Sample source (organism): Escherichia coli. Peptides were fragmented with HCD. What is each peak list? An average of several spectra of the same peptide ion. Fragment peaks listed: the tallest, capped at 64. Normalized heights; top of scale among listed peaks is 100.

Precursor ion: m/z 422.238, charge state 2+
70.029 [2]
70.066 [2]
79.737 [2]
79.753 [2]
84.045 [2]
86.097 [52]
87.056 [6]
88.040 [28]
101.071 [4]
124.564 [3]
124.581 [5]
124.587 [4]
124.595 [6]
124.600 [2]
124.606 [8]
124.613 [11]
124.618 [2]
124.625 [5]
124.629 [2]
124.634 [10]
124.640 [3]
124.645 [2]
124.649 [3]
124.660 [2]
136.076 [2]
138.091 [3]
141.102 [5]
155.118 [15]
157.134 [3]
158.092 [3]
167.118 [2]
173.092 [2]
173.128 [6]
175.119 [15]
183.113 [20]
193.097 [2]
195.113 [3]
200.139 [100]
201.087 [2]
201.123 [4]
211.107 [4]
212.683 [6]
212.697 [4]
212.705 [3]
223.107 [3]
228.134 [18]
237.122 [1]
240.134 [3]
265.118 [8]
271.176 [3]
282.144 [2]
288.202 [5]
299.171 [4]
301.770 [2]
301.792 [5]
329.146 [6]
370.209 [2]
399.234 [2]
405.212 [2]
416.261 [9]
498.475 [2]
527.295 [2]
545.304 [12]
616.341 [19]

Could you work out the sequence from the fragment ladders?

The precursor has m/z 422.238 and charge 2+, which gives a neutral mass of 842.461 Da.

With water plus a proton (19.018) as the starting point, the y ladder from the C-terminus reads:
y1 175.119: +156.101 = R
y2 288.202: +113.083 = L/I
y3 416.261: +128.059 = Q
y4 545.304: +129.043 = E
y5 616.341: +71.037 = A
Difference between MH+ and the last y ion: 227.13 = possibly A + R, or L/I + N, or Q + V

b ions read from the N-terminal end; the starting point is a proton (1.007):
b2 228.134: +227.127 = possibly A + R, or L/I + N, or Q + V
b3 299.171: +71.037 = A

Combined: <gap 227.127>AEQLR. These steps give only the mass of each gap. Leu and Ile weigh the same, so both are written L.

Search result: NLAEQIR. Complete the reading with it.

- NL: calculated 227.127, observed 227.127
Peptide mass: 842.461 Da (calculated).

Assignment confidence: 0.99
Ions assigned: 84.045 immonium E-H2O | 86.097 immonium L/I | 87.056 a1 | 101.071 immonium Q | 158.092 y1-NH3 | 173.092 internal AE-CO | 175.119 y1 | 200.139 a2 | 201.087 internal AE | 211.107 b2-NH3 | 228.134 b2 | 271.176 a3 | 282.144 b3-NH3 | 288.202 y2 | 299.171 b3 | 329.146 internal AEQ | 399.234 y3-NH3 | 416.261 y3 | 527.295 y4-H2O | 545.304 y4 | 616.341 y5